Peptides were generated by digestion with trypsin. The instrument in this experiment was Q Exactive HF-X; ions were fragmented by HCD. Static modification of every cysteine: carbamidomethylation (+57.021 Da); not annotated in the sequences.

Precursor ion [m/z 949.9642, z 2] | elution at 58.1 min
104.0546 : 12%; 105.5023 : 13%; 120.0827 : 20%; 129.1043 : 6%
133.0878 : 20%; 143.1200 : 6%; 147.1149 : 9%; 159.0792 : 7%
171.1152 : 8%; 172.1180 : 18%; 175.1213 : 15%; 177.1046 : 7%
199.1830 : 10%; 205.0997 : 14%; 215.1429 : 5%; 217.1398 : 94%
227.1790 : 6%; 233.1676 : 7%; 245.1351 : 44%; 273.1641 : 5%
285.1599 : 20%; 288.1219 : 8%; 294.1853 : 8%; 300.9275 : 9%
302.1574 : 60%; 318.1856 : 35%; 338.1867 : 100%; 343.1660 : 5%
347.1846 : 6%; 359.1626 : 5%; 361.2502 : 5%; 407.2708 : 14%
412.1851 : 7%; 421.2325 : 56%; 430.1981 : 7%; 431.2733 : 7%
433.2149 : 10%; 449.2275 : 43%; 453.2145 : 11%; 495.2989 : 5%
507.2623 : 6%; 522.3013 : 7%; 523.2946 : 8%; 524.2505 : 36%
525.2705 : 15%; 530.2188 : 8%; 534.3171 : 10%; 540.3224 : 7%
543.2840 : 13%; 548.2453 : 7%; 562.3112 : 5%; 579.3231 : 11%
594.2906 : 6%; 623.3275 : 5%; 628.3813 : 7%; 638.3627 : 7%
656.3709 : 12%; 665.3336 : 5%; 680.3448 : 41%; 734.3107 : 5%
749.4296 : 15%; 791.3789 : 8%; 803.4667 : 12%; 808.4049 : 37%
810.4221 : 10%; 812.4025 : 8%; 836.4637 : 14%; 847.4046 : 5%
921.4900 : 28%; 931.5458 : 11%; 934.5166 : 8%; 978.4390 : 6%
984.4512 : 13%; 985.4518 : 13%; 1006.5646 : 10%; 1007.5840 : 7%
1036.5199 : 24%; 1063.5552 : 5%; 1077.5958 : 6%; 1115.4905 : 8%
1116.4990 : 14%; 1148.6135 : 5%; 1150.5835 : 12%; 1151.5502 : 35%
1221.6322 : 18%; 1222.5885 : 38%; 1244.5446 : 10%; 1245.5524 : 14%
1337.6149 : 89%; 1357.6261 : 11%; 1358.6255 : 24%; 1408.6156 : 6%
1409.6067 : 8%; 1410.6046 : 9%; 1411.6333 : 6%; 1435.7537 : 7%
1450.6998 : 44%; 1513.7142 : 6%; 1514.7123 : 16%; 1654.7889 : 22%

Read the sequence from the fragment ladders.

Precursor neutral mass is 1897.914 Da (m/z 949.9642, charge state 2+).

y ions in order from the C-terminus, measured from water plus a proton (19.018):
y1 175.1213: +156.1035 = R
y2 338.1867: +163.0654 = Y
y3 453.2145: +115.0278 = D
y4 524.2505: +71.0360 = A
y5 623.3275: +99.0770 = V
y6 680.3448: +57.0173 = G
y7 808.4049: +128.0601 = Q
y8 921.4900: +113.0851 = L/I
y9 1036.5199: +115.0299 = D
y10 1151.5502: +115.0303 = D
y11 1222.5885: +71.0383 = A
y12 1337.6149: +115.0264 = D
y13 1450.6998: +113.0849 = L/I
y15 1654.7889: +204.0891 = a gap that may be F + G (this step gives no order)
From the last y ion to the intact peptide (MH+): 244.13 = a gap that may be F + P, or L/I + M (this step gives no order)

b series, N-terminal end first, starting from the mass of a proton (1.007):
b2 245.1351: +244.1278 = a gap that may be F + P, or L/I + M (this step gives no order)
b3 302.1574: +57.0223 = G
b4 449.2275: +147.0701 = F
b5 562.3112: +113.0837 = L/I
b ion 978.4390: +416.1278 = a gap, not read here

So far the sequence reads [gap 244.1278]GFLDADDLQGVADYR, with masses in place of the unread parts. Mass does not tell L from I, so L stands for either.

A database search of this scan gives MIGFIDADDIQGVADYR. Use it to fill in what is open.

MI weighs 244.125, for the gap of 244.1278.
The peptide's calculated mass is 1897.888 Da.

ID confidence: 0.99
Labelled peaks: imm. M 104.0546, imm. F 120.0827, int IG-CO 143.1200, int IG 171.1152, y1 175.1213, int GF-CO 177.1046, int GF 205.0997, a2 217.1398, b2 245.1351, int QGV 285.1599, b3 302.1574, int IGF 318.1856, y2 338.1867, int GVAD 343.1660, a4 421.2325, int IGFI 431.2733, int GFID 433.2149, b4 449.2275, y3 453.2145, y4 524.2505, a5 534.3171, b5 562.3112, y5 623.3275, y6 680.3448, y7-NH3 791.3789, y7 808.4049, y8 921.4900, b9 978.4390, y9 1036.5199, y10 1151.5502, y11 1222.5885, y12 1337.6149, y13 1450.6998, y15 1654.7889